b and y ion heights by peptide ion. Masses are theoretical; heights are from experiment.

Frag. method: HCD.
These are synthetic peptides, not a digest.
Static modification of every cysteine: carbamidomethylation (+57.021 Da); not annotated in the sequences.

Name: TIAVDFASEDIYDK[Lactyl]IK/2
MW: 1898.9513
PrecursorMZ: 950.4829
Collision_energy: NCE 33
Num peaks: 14
147.11 23 y1+
215.14 100 b2+
260.20 9 y2+
286.18 93 b3+
460.31 34 y3+
575.34 27 y4+
738.40 31 y5+
851.49 21 y6+
966.51 20 y7+
1095.56 18 y8+
1182.59 47 y9+
1253.63 35 y10+
1400.69 19 y11+
1515.72 36 y12+

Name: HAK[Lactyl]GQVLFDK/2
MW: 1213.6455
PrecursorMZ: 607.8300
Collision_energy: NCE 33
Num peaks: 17
147.11 69 y1+
209.10 60 b2+
262.14 58 y2+
297.65 9 b5++
347.19 7 b6++
409.21 50 y3+
466.24 4 b4+
522.29 20 y4+
594.30 46 b5+
621.36 10 y5+
693.37 70 b6+
806.44 100 y7+
806.45 100 b7+
953.52 12 b8+
1006.56 42 y8+
1068.55 17 b9+
1077.59 38 y9+

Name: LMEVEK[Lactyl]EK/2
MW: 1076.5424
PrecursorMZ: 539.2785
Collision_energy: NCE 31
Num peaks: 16
147.11 10 y1+
245.13 34 b2+
276.16 8 y2+
352.69 1 y5++
374.17 12 b3+
417.22 1 y6++
466.23 1 b7++
473.24 2 b4+
476.27 23 y3+
482.74 2 y7++
605.31 26 y4+
704.38 41 y5+
802.40 1 b6+
833.43 100 y6+
931.44 1 b7+
964.47 33 y7+

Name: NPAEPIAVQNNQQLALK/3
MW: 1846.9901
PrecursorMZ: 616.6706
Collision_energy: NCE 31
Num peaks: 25
147.11 84 y1+
212.10 32 b2+
260.20 50 y2+
283.14 34 b3+
331.23 32 y3+
412.18 100 b4+
444.32 30 y4+
464.76 1 y8++
509.24 22 b5+
572.38 20 y5+
622.32 37 b6+
693.36 86 b7+
700.44 20 y6+
718.91 3 y13++
792.43 20 b8+
814.48 10 y7+
867.48 4 y16++
920.48 2 b9+
928.52 58 y8+
1034.53 6 b10+
1056.58 29 y9+
1148.57 1 b11+
1155.65 11 y10+
1226.69 3 y11+
1339.77 3 y12+

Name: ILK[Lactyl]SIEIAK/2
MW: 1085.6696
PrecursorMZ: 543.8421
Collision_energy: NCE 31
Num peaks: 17
147.11 21 y1+
218.15 23 y2+
227.18 27 b2+
314.21 12 b5++
331.23 16 y3+
427.29 17 b3+
430.76 21 y7++
460.28 12 y4+
487.30 36 y8++
573.36 10 y5+
627.41 1 b5+
660.39 75 y6+
756.45 4 b6+
860.51 100 y7+
869.53 1 b7+
940.57 1 b8+
973.59 26 y8+

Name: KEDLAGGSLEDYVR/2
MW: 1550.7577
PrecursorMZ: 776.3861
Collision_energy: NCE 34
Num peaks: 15
175.12 100 y1+
258.14 11 b2+
373.17 9 b3+
437.25 37 y3+
486.26 6 b4+
552.28 6 y4+
557.29 9 b5+
712.34 28 y13++
881.44 8 y7+
938.46 18 y8+
995.48 64 y9+
1066.52 59 y10+
1179.60 27 y11+
1294.63 33 y12+
1423.67 24 y13+

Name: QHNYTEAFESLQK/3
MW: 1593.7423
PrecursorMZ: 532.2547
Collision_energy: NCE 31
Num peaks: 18
138.09 12 y2++
147.11 100 y1+
266.12 18 b2+
275.17 20 y2+
322.64 7 b5++
376.20 12 y6++
380.17 18 b3+
388.26 11 y3+
411.72 4 y7++
475.29 78 y4+
496.22 16 b8++
543.23 28 b4+
604.33 76 y5+
751.40 60 y6+
773.32 17 b6+
822.44 25 y7+
844.36 28 b7+
951.48 22 y8+

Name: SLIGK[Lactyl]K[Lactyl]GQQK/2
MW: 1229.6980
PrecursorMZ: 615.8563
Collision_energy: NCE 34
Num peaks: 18
147.11 9 y1+
201.12 45 b2+
275.17 11 y2+
314.21 4 b3+
371.23 7 b4+
403.23 4 y3+
430.75 6 y6++
459.26 6 y7++
460.25 31 y4+
515.80 14 y8++
571.34 4 b5+
572.34 1 y9++
660.37 37 y5+
771.46 1 b6+
860.48 13 y6+
917.51 100 y7+
1030.59 34 y8+
1084.60 1 b9+